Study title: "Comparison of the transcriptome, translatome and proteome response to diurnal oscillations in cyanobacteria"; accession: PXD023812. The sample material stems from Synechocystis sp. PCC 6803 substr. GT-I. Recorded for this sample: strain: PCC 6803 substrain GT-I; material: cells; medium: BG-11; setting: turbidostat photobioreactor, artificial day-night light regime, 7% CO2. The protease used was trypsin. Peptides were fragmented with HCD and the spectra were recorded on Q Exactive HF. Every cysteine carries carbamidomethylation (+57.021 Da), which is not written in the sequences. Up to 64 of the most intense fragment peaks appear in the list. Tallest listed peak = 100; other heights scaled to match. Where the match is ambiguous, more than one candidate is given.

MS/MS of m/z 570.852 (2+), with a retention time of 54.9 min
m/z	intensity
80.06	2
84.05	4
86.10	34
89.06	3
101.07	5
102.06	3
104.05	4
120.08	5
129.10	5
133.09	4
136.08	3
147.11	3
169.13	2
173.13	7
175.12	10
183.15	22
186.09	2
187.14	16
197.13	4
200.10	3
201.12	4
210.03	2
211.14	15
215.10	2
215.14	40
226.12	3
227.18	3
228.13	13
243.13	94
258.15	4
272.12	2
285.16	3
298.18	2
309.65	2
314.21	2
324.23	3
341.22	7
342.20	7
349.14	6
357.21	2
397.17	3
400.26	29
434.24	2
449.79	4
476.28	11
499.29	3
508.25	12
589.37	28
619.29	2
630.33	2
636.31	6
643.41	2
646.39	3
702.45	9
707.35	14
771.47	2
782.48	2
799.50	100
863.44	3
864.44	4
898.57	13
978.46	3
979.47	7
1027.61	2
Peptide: LEVPIISLTR (high)
Modifications: none; Molecular formula: C52H93N13O15; Calculated mass: 1139.6914 Da; Bonds covered: 7 of 9; Source protein: Slr1395 protein (slr1395, P73187); Position in protein: 284-293; Taxon: Synechocystis sp.; Neutral mass: 1139.689 Da
Peak labels:
y1+: 175.12
y4+: 476.28
y5+: 589.37
y6+: 702.45
y7+: 799.50
y7++: 400.26
y8+: 898.57
y8++: 449.79
y9+: 1027.61
b2+: 243.13
b3+: 342.20
y7-NH3+: 782.48
a2+: 215.14
a3+: 314.21
int. VP-CO: 169.13
int. IS-CO: 173.13
int. PI-CO: 183.15
int. VP: 197.13
int. IS: 201.12
int. PI: 211.14
int. II: 227.18
int. PII: 324.23
imm. E-H2O: 84.05
imm. L/I: 86.10
imm. E: 102.06
Apparently also in the isolation window: TLVANMVDGVAQGFER (3+, m/z 569.62): b5+ 499.29, y4+ 508.25, b6+ 630.33, y5+ 636.31, y6+ 707.35, y8+ 863.44, y9+ 978.46